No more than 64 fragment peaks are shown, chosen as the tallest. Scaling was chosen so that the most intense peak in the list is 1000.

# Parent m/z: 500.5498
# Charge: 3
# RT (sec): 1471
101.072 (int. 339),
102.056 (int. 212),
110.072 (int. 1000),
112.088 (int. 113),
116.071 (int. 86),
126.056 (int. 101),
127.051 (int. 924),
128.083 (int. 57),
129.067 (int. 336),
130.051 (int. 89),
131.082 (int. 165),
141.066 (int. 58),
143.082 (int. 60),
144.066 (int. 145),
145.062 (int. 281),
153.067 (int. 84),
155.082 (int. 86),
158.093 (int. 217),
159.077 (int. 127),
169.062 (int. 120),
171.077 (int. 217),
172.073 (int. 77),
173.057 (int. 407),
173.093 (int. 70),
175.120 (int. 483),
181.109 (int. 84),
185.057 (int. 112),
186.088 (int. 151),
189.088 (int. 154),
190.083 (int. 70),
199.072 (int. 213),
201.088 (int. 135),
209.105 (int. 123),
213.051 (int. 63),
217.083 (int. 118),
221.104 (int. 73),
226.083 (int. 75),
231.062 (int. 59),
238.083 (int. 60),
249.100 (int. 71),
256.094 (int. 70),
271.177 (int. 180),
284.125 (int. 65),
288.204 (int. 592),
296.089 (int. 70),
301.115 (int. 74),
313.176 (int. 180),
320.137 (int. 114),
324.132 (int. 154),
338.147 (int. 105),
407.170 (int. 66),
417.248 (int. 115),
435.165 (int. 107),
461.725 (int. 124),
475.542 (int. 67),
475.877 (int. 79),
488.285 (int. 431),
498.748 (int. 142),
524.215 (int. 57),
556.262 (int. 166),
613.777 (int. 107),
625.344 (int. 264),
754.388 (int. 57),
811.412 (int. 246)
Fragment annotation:
imm(H)	110.072
y2	288.204
y1	175.120
y4	488.285
b2	173.057
imm(Q)	101.072
a2	145.062
y5	625.344
y7	811.412
y1-NH3	158.093
internal DT-H2O	199.072
imm(E)	102.056
y2-NH3	271.177
y5 2+	313.176
y10 2+	556.262
internal DT-CO	189.088
internal GEH	324.132
internal GQ	186.088
y9 2+	498.748
internal AE	201.088
y8-NH3 2+	461.725
internal HA	209.105
internal DT	217.083
y3	417.248
internal EHA-H2O	320.137
imm(R-NH3)	112.088
y11 2+	613.777
internal EHA	338.147
internal HA-CO	181.109
internal N[Deamidated]GQ	301.115
internal AE-CO	173.093
b3-H2O	256.094
internal DN[Deamidated]	231.062
y6	754.388
Shortlist:
1. GDTDN[Deamidated]GQGEHAELR	99%
Molecular formula: C58H90N20O27
Theoretical neutral mass: 1498.6284 Da
Precursor error: -0.6 ppm
Intensity explained: 66%
Cleavages seen: 11 of 13
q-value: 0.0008
Source protein: Bm10549 (Bm10549, A0A0K0INM4)
Observed mass: 1498.628 Da
Residues whose order the peaks leave open: G1-D2, G6-Q7

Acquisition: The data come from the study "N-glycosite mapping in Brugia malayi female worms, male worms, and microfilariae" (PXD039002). Species of origin: Brugia malayi. Sample details: material: whole worms; time: adult male; treatment: PNGase F deglycosylation in 18O water; extract: total tryptic peptides (no enrichment). The digesting enzyme was trypsin. Mass spectrometer used: Q Exactive.